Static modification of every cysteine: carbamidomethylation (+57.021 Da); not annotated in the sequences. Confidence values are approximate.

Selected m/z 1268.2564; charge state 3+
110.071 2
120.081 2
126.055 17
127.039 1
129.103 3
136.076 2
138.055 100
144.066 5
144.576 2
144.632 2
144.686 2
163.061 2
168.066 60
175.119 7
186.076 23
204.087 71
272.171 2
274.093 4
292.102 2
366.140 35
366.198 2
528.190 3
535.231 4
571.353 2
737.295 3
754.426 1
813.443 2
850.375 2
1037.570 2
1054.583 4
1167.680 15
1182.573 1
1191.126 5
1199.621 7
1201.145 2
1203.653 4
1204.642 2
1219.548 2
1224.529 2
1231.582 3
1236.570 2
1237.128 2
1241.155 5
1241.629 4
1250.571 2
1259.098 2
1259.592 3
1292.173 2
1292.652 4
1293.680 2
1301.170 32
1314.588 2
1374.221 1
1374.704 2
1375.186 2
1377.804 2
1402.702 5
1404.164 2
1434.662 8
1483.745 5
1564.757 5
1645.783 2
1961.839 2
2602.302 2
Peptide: KIESINQQLLPLGNISDNMDR plus an N-glycan near 1404 Da; its composition is open, taking the precursor as the M+1 isotope peak (0.90)
Observed mass: 3801.747 Da
Marked peaks: [(138.055, "oxonium HexNAc fragment"), (144.066, "oxonium HexNAc fragment"), (168.066, "oxonium HexNAc-2H2O"), (175.119, "y1"), (186.076, "oxonium HexNAc-H2O"), (204.087, "oxonium HexNAc"), (366.140, "oxonium HexHexNAc"), (528.190, "oxonium Hex2HexNAc"), (535.231, "y4"), (571.353, "b5"), (737.295, "y6"), (813.443, "b7"), (850.375, "y7"), (1037.570, "b9-17"), (1054.583, "b9"), (1167.680, "b10"), (1199.621, "Y0^2+"), (1231.582, "y11"), (1301.170, "Y1^2+"), (1377.804, "b12"), (1402.702, "Y2^2+"), (1483.745, "Y3^2+"), (1564.757, "Y4^2+"), (1645.783, "Y5^2+")]

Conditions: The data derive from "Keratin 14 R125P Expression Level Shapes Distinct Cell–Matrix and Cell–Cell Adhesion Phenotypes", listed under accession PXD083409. The sample originates from Homo sapiens. Recorded for this sample: material: integrin adhesion complexes from keratinocytes; time: 72 h culture; extract: DTBP-crosslinked integrin adhesion complex isolation, in-gel trypsin digestion. The proteins were cleaved with trypsin. Mass spectrometer used: Q Exactive HF.